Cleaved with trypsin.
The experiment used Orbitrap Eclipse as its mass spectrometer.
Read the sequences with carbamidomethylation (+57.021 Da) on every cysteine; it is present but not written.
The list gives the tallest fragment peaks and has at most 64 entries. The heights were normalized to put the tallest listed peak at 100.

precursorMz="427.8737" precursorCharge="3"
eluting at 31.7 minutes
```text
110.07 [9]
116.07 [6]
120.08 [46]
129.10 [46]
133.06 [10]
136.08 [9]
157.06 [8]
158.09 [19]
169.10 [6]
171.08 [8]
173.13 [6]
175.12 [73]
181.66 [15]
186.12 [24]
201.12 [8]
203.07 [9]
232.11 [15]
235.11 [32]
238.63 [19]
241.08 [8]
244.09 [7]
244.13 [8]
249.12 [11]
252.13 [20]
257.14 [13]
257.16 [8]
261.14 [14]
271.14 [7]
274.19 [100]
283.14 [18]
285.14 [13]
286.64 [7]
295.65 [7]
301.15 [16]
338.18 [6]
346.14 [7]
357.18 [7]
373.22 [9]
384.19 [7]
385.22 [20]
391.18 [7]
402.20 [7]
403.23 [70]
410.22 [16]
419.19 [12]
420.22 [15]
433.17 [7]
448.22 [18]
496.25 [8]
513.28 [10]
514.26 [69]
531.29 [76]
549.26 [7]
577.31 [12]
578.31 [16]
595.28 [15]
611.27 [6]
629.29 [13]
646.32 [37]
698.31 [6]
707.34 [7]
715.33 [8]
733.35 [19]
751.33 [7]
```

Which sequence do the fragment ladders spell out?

The neutral mass calculated from the precursor m/z 427.8737 and charge 3+ is 1280.599 Da.

The y ions, taken from the C-terminus, build up from water plus a proton (19.018):
y1 175.12: +156.10 = R
y2 274.19: +99.07 = V
y3 403.23: +129.04 = E
y4 531.29: +128.06 = Q
y5 646.32: +115.03 = D
y6 733.35: +87.03 = S
Subtracting the last y ion from MH+: 548.26 = an open gap

From the N-terminus, the b series, with one proton (1.007) as its origin:
b2 186.12: +185.11 = a gap that could be G + K
b3 301.15: +115.03 = D
b4 448.22: +147.07 = F
b5 549.26: +101.04 = T
b7 751.33: +202.07 = a gap that could be A + M, or D + S

Partial sequence: [185.11]DFTSDQEVR.

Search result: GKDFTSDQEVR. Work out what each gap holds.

185.11 Da is GK, whose residues add up to 185.116.
The whole peptide comes to 1280.600 Da, against 1280.599 measured.

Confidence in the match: 0.99
Peak assignments: 120.08 -> F immonium | 158.09 -> y1-NH3 | 169.10 -> b2-NH3 | 175.12 -> y1 | 186.12 -> b2 | 203.07 -> internal-SD | 244.09 -> internal-DQ | 244.13 -> internal-KD | 249.12 -> internal-FT | 257.14 -> y4-H2O²⁺ | 257.16 -> y2-NH3 | 274.19 -> y2 | 283.14 -> b3-H2O | 301.15 -> b3 | 357.18 -> internal-QEV | 385.22 -> y3-H2O | 403.23 -> y3 | 420.22 -> a4 | 448.22 -> b4 | 513.28 -> y4-H2O | 514.26 -> y4-NH3 | 531.29 -> y4 | 549.26 -> b5 | 629.29 -> y5-NH3 | 646.32 -> y5 | 715.33 -> y6-H2O | 733.35 -> y6 | 751.33 -> b7